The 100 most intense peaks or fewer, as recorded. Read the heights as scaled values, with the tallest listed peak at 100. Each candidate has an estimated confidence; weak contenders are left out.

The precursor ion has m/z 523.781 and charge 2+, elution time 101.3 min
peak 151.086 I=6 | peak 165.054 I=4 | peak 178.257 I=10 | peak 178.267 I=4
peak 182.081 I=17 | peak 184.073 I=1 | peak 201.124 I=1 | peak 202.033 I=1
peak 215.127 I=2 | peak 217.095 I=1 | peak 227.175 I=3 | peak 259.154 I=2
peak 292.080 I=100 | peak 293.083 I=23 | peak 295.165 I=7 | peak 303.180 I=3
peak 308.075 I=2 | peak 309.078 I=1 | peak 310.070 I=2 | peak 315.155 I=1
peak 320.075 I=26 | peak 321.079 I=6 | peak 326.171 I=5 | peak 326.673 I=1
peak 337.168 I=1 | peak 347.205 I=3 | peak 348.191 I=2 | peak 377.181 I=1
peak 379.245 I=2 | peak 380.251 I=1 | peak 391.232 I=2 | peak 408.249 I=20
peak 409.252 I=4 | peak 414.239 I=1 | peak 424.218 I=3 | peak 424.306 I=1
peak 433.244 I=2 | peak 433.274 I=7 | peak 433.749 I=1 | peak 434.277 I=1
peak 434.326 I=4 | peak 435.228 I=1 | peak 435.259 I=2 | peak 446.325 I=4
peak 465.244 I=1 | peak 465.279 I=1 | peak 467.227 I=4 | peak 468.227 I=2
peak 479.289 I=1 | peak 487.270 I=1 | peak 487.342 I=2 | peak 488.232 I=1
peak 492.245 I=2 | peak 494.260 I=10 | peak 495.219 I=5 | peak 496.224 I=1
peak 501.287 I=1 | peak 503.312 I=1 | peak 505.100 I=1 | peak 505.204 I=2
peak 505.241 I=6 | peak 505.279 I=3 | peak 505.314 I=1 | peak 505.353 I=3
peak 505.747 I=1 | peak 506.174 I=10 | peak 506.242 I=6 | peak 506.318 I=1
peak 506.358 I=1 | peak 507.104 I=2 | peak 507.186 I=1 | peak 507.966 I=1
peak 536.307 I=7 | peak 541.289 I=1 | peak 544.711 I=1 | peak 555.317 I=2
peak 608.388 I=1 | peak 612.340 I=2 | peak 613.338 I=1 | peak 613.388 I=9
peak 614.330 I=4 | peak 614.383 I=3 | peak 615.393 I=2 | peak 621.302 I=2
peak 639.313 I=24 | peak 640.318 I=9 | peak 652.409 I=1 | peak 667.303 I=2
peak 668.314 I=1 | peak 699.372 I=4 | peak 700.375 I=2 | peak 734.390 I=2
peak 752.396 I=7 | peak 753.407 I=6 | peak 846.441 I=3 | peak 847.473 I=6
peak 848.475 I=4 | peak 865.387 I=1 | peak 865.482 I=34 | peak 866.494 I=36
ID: SLFSGFLLY, very strong
Molecular formula: C53H75N9O13; Calculated mass: 1045.5484 Da; Explained intensity: 29%; Bond coverage: 7 of 8; Protein match: Complement C1q tumor necrosis factor-related protein 7 (C1QTNF7, Q9BXJ2); Position in protein: 266-274; Precursor neutral mass: 1045.547 Da; Residues whose order the peaks leave open: S1-L2
Marked peaks: 182.081 is y1, 295.165 is y2, 408.249 is y3, 555.317 is y4, 612.340 is y5, 699.372 is y6, 846.441 is y7, 201.124 is b2, 348.191 is b3, 435.228 is b4, 492.245 is b5, 639.313 is b6, 752.396 is b7, 865.482 is b8, 621.302 is b6-H2O, 734.390 is b7-H2O, 847.473 is b8-H2O, 409.252 is y3 M+1, 613.338 is y5 M+1, 640.318 is b6 M+1, 700.375 is y6 M+1, 848.475 is b8-H2O M+1

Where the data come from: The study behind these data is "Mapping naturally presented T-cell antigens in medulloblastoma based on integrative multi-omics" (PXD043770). Organism of origin: Homo sapiens. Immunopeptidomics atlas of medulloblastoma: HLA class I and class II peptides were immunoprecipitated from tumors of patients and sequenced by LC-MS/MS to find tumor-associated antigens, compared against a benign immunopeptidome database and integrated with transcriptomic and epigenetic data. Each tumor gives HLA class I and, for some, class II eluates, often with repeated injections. Sample conditions: material: brain tumor tissue; clinical group: medulloblastoma; extract: HLA class I immunoprecipitation (W6/32). No digest: the peptides were measured without adding a protease. Acquisition details: instrument Orbitrap Fusion Lumos, fragmentation CID.